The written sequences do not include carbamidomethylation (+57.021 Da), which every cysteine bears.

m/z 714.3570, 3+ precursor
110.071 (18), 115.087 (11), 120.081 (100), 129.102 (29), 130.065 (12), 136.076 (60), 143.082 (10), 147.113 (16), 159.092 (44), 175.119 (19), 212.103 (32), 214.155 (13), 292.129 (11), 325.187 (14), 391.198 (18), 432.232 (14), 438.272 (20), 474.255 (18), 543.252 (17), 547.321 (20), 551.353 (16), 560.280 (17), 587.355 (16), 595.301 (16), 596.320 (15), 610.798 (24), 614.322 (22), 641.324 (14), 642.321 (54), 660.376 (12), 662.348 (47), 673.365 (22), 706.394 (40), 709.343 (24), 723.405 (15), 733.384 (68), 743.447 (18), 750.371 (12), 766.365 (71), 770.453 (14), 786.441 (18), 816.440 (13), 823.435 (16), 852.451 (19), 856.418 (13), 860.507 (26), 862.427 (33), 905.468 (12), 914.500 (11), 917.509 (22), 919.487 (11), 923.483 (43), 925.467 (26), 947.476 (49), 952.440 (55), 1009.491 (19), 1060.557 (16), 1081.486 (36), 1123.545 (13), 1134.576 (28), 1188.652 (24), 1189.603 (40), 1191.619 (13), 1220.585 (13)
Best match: YQLRPGTMIEWGNYWAR 0.90
PTMs: none; Molecular formula: C99H141N27O25S; Theoretical neutral mass: 2140.0313 Da; Explained intensity: 31%; Bond coverage: 10 of 16; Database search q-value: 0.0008; Protein's organism: Mus musculus; Specificity: one end was not made by the enzyme; Order not fixed by the main ion series: Y1-Q2, L3-T7, W15-A16
Labelled peaks: 136.076 immonium Y | 159.092 immonium W | 175.119 y1 | 292.129 b2 | 432.232 y3 | 595.301 y4 | 709.343 y5 | 766.365 y6 | 816.440 b7 | 919.487 a8 | 925.467 y15^2 | 947.476 b8 | 952.440 y7 | 1060.557 b9 | 1081.486 y8 | 1189.603 b10

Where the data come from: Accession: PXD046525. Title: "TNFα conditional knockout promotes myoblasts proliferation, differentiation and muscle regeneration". The sample material stems from Mus musculus. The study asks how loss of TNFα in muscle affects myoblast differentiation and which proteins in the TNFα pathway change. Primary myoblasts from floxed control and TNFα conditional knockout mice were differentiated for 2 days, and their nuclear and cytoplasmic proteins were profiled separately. The sample: material: primary myoblasts; genotype: floxed control (Tnf flox); time: 2 days differentiation; extract: cytoplasmic protein fraction. Protease for the digest: trypsin. Instrument: Orbitrap Exploris 480 (fragmentation by HCD).